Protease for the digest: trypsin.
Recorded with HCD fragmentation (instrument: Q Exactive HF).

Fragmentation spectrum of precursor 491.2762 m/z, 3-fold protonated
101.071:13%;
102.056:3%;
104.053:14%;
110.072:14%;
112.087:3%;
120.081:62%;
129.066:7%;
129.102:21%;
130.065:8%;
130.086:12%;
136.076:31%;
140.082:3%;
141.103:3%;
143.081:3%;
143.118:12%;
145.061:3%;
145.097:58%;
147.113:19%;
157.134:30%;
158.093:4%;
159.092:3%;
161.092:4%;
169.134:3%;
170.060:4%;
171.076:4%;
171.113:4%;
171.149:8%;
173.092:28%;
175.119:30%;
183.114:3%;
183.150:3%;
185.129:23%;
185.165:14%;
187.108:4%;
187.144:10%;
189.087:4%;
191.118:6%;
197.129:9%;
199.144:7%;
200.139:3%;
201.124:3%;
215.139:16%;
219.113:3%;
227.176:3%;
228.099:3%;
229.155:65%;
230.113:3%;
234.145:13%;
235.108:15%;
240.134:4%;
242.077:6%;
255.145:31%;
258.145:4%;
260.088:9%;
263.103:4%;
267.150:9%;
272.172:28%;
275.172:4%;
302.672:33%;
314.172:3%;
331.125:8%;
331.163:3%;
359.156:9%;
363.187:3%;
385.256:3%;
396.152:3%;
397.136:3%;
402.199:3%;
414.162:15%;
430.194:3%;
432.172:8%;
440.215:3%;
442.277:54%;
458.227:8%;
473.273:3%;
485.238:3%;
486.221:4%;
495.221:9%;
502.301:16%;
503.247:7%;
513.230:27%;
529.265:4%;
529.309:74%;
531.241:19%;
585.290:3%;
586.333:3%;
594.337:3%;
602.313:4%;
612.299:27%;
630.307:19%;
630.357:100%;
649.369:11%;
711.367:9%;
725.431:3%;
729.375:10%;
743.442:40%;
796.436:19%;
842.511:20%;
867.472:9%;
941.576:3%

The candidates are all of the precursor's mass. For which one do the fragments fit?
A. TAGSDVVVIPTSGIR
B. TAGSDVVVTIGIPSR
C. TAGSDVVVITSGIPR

The answer is TAGSDVVVITSGIPR, option C.

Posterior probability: 0.99
Marked peaks:
101.071  int(AG-28)
112.087  Imm-R-17
129.066  int(AG)
143.118  int(GI-28)
145.061  int(GS)
145.097  a2
158.093  y1-17
161.092  int(TS-28)
171.076  int(TS-18)
171.113  int(GI)
171.149  int(VV-28)
173.092  b2
175.119  y1
187.144  int(IT-28)
189.087  int(TS)
197.129  int(IT-18)
199.144  int(VV)
215.139  int(IT)
230.113  b3
240.134  int(SGI-18)
242.077  int(GSD-18)
255.145  y2-17
258.145  int(SGI)
260.088  int(GSD)
272.172  y2
314.172  int(DVV)
331.125  int(AGSD)
359.156  int(GSDV)
385.256  y3
414.162  b5-18
432.172  b5
442.277  y4
503.247  a6
513.230  b6-18
529.309  y5
531.241  b6
602.313  a7
612.299  b7-18
630.307  b7
630.357  y6
711.367  b8-18
725.431  y7-18
729.375  b8
743.442  y7
842.511  y8
941.576  y9